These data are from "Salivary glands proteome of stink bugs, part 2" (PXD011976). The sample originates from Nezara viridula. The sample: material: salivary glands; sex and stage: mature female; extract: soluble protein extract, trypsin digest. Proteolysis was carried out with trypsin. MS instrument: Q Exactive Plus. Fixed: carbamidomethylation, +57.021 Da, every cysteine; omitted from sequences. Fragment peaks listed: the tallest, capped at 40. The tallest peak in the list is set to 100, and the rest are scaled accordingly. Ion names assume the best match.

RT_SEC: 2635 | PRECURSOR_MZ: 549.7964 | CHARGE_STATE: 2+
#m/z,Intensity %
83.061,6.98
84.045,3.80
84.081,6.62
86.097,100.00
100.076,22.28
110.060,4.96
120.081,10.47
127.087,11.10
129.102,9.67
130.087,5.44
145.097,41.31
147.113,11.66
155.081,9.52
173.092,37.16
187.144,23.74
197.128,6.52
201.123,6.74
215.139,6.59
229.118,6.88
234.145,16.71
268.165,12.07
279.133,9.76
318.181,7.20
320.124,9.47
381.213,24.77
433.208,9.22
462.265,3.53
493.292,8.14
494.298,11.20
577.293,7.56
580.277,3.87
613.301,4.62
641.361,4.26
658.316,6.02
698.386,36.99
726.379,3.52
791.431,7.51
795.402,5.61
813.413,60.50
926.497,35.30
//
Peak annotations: 86.097 = Imm-L/I; 813.413 = y7; 145.097 = a2; 173.092 = b2; 698.386 = y6; 926.497 = y8; 381.213 = y3; 187.144 = internal TL-CO; 234.145 = y2; 268.165 = b3-H2O; 147.113 = y1; 494.298 = y4; 120.081 = Imm-F; 129.102 = y1-H2O; 155.081 = b2-H2O; 320.124 = internal DGF; 433.208 = internal LDGF; 318.181 = internal GFL; 229.118 = internal LD; 201.123 = internal LD-CO; 84.081 = Imm-K-NH3; 215.139 = internal TL; 197.128 = internal TL-H2O; 795.402 = y7-H2O; 130.087 = y1-NH3; 641.361 = y5
Top candidate: ATLDGFLFSK (confidence 99%)
Chemical formula: C52H79N11O15 | Mass error: +2.3 ppm | Explained intensity: 83% | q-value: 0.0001 | Residues whose order the peaks leave open: A1-T2